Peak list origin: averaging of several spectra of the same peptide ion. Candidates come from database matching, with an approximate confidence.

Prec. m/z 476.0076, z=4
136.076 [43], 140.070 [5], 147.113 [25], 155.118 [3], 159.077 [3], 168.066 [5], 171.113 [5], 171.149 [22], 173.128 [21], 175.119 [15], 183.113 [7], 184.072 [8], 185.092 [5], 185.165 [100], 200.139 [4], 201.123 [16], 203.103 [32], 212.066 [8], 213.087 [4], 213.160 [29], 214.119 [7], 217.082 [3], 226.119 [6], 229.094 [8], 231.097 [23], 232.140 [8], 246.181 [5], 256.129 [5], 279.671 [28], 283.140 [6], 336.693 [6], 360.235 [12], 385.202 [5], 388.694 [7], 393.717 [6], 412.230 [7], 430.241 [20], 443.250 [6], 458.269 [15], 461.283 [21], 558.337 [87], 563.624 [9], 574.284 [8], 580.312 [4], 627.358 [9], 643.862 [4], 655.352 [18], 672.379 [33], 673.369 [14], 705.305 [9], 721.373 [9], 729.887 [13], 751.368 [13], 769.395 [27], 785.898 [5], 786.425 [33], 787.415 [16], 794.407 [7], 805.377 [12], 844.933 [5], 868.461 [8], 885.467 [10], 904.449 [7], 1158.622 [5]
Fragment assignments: y1 +K at 147.113, y3 +GR at 360.235, y4 +T at 461.283, y5 +P at 558.337, y5(2+) at 279.671, y6 +N at 672.379, y6(2+) at 336.693, y7 +N at 786.425, y7(2+) at 393.717, y11 at 1158.622, y12(2+) +K at 643.862, y14(2+) +GD at 729.887, y15(2+) +E at 794.407, y16(2+) +T at 844.933, y16(3+) at 563.624, b2 +IV at 213.160, b4 +TE at 443.250, y6-NH3 at 655.352, y7-NH3 at 769.395, y7-NH3(2+) at 385.202, y8-NH3 at 868.461, y14-NH3(2+) at 721.373, y15-NH3(2+) at 785.898, a2 at 185.165, internal TG at 159.077, internal VT-CO at 173.128, internal VT-H2O at 183.113, internal VT at 201.123, internal TE-CO at 203.103, internal TE-H2O at 213.087, internal VN at 214.119, internal NN at 229.094, internal TE at 231.097, internal PTG at 256.129, internal PTGR at 412.230
Candidate peptides: {"IVTEGDKSSVVNNPTGRK": "99%"}
Modified residues: none | Elemental formula: C79H137N25O29 | Monoisotopic mass: 1900.0014 Da | Source protein: Stationary-phase-induced ribosome-associated protein (sra, P68191) | Taxon: Escherichia coli | Stretches of unproven order: I1-V2, G5-D6, S8-V11, G16-R17

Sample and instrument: The origin of the sample is Escherichia coli. Precursor fragmentation: HCD.